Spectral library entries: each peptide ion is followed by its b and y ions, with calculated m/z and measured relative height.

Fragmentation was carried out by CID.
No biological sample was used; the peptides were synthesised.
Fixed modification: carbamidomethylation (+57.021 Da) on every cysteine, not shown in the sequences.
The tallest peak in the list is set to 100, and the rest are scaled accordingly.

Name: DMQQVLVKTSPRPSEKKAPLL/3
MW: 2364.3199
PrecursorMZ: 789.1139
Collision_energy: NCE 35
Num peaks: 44
245.186 10 y2
247.075 3 b2
271.189 1 y5^2+
342.239 16 y3
375.133 11 b3
413.276 4 y4
471.758 6 b8^2+
491.800 3 y9^2+
503.192 13 b4
541.371 11 y5
565.797 1 b10^2+
569.851 9 y10^2+
602.260 15 b5
614.324 14 b11^2+
618.377 19 y11^2+
661.893 23 y12^2+
669.466 16 y6
692.374 13 b12^2+
712.417 59 y13^2+
715.344 38 b6
740.901 6 b13^2+
776.464 70 y14^2+
798.508 6 y7
814.413 6 b7
825.999 41 y15^2+
848.938 4 b15^2+
882.541 100 y16^2+
885.540 5 y8
912.985 13 b16^2+
932.075 43 y17^2+
942.508 8 b8
977.033 30 b17^2+
982.593 42 y9
996.104 42 y18^2+
1012.552 59 b18^2+
1043.555 16 b9
1060.134 29 y19^2+
1061.078 34 b19^2+
1117.620 6 b20^2+
1125.654 8 y20^2+
1130.587 4 b10
1138.694 3 y10
1235.747 3 y11
1423.827 4 y13

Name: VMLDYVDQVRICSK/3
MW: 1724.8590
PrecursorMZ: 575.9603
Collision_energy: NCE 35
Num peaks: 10
231.116 24 b2
344.200 4 b3
445.747 4 y7^2+
459.227 4 b4
552.795 13 y9^2+
622.291 2 b5
634.327 13 y10^2+
691.840 36 y11^2+
748.382 100 y12^2+
813.903 33 y13^2+

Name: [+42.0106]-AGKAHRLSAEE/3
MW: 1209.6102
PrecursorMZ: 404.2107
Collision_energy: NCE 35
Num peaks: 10
148.060 39 y1
254.137 3 b5^2+
277.103 2 y2
332.188 4 b6^2+
348.140 2 y3
432.246 8 b8^2+
467.764 79 b9^2+
532.286 100 b10^2+
548.256 3 y5
549.289 29 y10^2+

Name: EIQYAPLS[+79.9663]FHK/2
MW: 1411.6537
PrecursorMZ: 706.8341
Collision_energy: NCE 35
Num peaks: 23
243.134 2 b2
284.172 11 y2
356.165 1 y5^2+
371.193 14 b3
404.691 4 y6^2+
431.240 10 y3
440.210 1 y7^2+
521.742 4 y8^2+
534.256 19 b4
585.771 13 y9^2+
598.238 12 y4
605.293 44 b5
633.781 6 b10^2+
642.313 12 y10^2+
711.323 23 y5
808.375 100 y6
815.430 5 b7
879.412 40 y7
982.428 2 b8
1042.476 22 y8
1129.497 1 b9
1170.534 3 y9
1266.555 3 b10

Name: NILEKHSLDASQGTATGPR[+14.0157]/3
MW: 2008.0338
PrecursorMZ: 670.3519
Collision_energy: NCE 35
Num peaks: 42
228.134 13 b2
286.187 4 y2
341.218 10 b3
343.209 20 y3
401.214 3 y8^2+
411.727 3 b7^2+
444.257 37 y4
468.269 7 b8^2+
470.261 6 b4
480.249 3 y10^2+
515.294 32 y5
525.783 40 b9^2+
537.762 4 y11^2+
561.301 27 b10^2+
594.304 25 y12^2+
598.356 5 b5
604.817 25 b11^2+
616.341 33 y6
673.363 6 y7
697.357 21 b13^2+
706.350 12 y14^2+
735.415 1 b6
747.881 17 b14^2+
770.397 19 y15^2+
783.400 30 b15^2+
801.421 29 y8
822.447 5 b7
833.923 21 b16^2+
834.919 31 y16^2+
862.434 6 b17^2+
888.453 26 y9
891.461 100 y17^2+
910.961 1 b18^2+
935.531 4 b8
948.003 1 y18^2+
959.490 17 y10
1050.558 6 b9
1074.517 11 y11
1121.595 7 b10
1187.601 1 y12
1208.627 5 b11
1274.634 1 y13

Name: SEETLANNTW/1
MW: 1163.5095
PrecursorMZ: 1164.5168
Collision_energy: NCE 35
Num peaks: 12
420.188 2 y3
447.172 3 b4
534.231 11 y4
560.256 12 b5
605.268 19 y5
631.293 17 b6
718.352 15 y6
745.336 18 b7
819.400 12 y7
859.379 26 b8
948.442 10 y8
960.427 100 b9

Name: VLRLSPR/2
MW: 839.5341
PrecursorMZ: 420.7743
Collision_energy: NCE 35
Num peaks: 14
175.119 26 y1
213.160 20 b2
272.172 22 y2
285.192 8 b5^2+
314.698 16 y5^2+
333.719 5 b6^2+
359.204 32 y3
369.261 38 b3
371.240 15 y6^2+
472.288 100 y4
482.345 11 b4
569.377 91 b5
628.389 2 y5
666.430 11 b6

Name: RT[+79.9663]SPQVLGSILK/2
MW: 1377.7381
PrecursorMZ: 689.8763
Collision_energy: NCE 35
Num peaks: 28
260.197 15 y2
338.122 36 b2
373.281 6 y3
375.171 1 b6^2+
425.154 3 b3
429.276 1 y8^2+
431.713 5 b7^2+
460.313 12 y4
477.803 2 y9^2+
503.740 6 b9^2+
517.334 32 y5
522.207 3 b4
560.282 2 b10^2+
611.826 4 y11^2+
616.824 3 b11^2+
630.419 31 y6
650.266 100 b5
729.487 8 y7
749.334 24 b6
857.545 2 y8
862.418 25 b7
919.440 6 b8
954.598 40 y9
1006.472 5 b9
1041.630 56 y10
1119.556 9 b10
1222.644 2 y11
1232.640 21 b11

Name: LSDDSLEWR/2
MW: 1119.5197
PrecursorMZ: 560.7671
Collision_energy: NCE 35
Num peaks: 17
175.119 3 y1
201.123 18 b2
316.150 5 b3
361.198 52 y2
431.177 20 b4
460.709 4 y7^2+
490.241 47 y3
504.225 6 y8^2+
518.209 12 b5
603.325 29 y4
631.293 13 b6
690.357 33 y5
760.336 20 b7
805.384 26 y6
920.411 100 y7
946.415 8 b8
1007.443 33 y8